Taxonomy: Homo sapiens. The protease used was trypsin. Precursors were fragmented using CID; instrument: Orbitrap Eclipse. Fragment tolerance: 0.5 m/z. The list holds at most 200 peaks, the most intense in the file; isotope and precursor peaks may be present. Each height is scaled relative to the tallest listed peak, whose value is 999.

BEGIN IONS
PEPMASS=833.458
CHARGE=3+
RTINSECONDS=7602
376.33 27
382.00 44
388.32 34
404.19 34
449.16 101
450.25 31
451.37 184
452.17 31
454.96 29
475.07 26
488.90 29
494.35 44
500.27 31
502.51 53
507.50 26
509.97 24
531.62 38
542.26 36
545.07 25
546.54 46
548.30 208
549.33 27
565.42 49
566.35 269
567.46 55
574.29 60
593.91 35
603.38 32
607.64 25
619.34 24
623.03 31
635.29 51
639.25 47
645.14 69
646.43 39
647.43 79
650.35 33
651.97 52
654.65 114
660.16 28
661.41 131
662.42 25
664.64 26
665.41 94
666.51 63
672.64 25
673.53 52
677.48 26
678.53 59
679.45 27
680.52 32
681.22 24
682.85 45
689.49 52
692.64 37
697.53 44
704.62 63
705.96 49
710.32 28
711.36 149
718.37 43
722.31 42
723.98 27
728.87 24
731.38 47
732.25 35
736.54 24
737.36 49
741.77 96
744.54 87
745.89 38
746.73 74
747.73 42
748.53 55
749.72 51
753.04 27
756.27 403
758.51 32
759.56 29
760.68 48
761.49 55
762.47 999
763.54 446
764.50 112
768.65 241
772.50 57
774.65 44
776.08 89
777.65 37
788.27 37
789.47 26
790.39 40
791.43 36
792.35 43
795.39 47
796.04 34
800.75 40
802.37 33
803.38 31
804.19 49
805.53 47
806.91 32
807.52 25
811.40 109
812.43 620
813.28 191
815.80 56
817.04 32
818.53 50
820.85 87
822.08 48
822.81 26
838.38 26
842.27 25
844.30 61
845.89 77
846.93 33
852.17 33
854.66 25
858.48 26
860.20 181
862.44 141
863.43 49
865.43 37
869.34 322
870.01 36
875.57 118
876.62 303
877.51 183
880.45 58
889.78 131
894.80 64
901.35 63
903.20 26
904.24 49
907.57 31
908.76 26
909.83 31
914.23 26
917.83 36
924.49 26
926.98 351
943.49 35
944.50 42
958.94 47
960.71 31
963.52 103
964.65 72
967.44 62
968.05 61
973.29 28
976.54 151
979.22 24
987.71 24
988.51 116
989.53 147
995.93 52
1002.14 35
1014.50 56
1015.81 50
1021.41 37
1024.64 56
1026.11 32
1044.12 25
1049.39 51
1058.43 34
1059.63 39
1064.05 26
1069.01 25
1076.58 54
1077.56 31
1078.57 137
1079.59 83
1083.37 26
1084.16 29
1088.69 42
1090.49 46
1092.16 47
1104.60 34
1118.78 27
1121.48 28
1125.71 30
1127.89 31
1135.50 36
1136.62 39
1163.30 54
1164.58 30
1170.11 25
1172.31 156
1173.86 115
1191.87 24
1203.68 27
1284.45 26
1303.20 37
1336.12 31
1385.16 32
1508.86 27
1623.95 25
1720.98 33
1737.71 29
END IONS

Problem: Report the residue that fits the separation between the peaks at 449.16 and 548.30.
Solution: The gap equals 99.14 and corresponds to valine (V), which has a residue mass of 99.07.

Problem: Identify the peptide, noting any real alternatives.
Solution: FGEDVVEVIK(+304.21)DSNPVDK(+304.21) - very strong

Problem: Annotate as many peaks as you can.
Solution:
- y1+, 451.37
- y2+, 566.35
- y3+, 665.41
- y4+, 762.47
- y5+, 876.62
- y6+, 963.52
- y7+, 1078.57
- y8++, 756.27
- y9+, 1623.95
- y10++, 862.44
- y11++, 926.98
- y12++, 976.54
- b4+, 449.16
- b5+, 548.30
- b8+, 875.57
- b9+, 988.51
- b10++, 711.36
- b11++, 768.65
- b13++, 869.34
- y4-H2O+, 744.54
- b13-H2O++, 860.20
- y9++ or b12++, 812.43
- b4+ 13C, 450.25
- y2+ 13C, 567.46
- y4+ 13C, 763.54
- y5+ 13C, 877.51
- y6+ 13C, 964.65
- y7+ 13C, 1079.59

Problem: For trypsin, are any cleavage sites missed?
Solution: Yes; the enzyme missed 1, after K10.

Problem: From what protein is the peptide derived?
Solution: Dedicator of cytokinesis protein 7 (DOCK7, Q96N67), residues 1885 to 1901.

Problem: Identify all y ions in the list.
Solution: y1, y2, y3, y4, y5, y6, y7, y8, y9, y10, y11 and y12.

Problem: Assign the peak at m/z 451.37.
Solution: Ion: y1+. m/z: 451.37. Corresponds to the last residue (K), charge 1+.